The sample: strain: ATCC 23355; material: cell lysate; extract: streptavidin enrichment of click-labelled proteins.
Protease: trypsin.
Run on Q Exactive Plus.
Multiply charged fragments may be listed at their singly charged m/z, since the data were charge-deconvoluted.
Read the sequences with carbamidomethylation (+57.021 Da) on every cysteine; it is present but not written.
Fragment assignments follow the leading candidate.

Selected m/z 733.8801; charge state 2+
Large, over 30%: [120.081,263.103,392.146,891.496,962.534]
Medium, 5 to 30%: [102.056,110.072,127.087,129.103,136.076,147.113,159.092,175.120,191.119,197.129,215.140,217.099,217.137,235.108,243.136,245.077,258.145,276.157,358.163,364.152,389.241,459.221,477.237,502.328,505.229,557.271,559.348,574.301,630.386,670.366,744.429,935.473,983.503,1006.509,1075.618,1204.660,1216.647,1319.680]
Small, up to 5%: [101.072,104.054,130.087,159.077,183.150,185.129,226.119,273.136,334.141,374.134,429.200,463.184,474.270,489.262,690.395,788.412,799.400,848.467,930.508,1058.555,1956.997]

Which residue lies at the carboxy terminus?
Lysine, written K.

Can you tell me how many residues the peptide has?
It has 13 residues.

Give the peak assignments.
147.113 → y1
276.157 → y2
389.241 → y3
502.328 → y4
559.348 → y5
630.386 → y6
744.429 → y7
891.496 → y8
962.534 → y9
1075.618 → y10
1204.660 → y11
1319.680 → y12
263.103 → b2
392.146 → b3
505.229 → b4
129.103 → y1-H2O
130.087 → y1-NH3
258.145 → y2-H2O
374.134 → b3-H2O
235.108 → a2
364.152 → a3
477.237 → a4
185.129 → int. IA
215.140 → int. EI-CO
243.136 → int. EI
245.077 → int. DE
358.163 → int. DEI
429.200 → int. DEIA
102.056 → imm E
120.081 → imm F

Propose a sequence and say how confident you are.
FDEIAFNAGLLEK, probability 99%

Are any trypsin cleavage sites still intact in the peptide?
Zero.

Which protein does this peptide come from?
YbaK/prolyl-tRNA synthetase associated domain-containing protein (EGK68_06445, A0A427KP51), residues 131 to 143 (other genes whose proteins hold it: 9).

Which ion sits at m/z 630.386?
The ion at m/z 630.386 is y6, corresponding to the last 6 residues (AGLLEK), charge 1+.